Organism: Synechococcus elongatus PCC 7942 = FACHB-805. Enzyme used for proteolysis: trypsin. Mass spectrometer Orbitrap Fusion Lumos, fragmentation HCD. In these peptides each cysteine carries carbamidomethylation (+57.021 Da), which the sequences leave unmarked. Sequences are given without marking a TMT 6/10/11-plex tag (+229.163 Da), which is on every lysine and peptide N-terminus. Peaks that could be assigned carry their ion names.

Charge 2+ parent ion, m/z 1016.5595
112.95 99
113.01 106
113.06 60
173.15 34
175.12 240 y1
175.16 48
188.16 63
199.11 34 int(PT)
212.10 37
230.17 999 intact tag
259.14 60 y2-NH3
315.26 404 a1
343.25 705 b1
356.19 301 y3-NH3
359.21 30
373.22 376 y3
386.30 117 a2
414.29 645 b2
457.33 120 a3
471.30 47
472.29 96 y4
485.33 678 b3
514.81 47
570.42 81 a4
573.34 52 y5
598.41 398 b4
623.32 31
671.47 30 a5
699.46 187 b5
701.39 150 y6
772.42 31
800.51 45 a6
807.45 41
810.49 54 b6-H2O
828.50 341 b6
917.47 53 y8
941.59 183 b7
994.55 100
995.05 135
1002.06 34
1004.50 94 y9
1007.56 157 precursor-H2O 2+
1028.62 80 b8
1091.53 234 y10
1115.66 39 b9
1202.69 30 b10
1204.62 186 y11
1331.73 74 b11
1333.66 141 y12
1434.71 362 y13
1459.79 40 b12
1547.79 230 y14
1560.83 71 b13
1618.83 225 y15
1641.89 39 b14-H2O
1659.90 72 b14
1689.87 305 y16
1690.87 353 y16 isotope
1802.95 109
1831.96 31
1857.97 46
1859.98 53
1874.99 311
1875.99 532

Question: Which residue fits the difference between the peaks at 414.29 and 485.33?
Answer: The gap amounts to 71.04; the matching residue is alanine (A) at residue mass 71.04.

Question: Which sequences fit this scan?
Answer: LAALTEISSSEQTVPTR - very strong, 99%

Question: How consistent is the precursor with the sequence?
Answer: The deviation from the calculated m/z of 1016.5598 is -0.3 ppm.

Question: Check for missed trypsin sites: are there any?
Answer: None.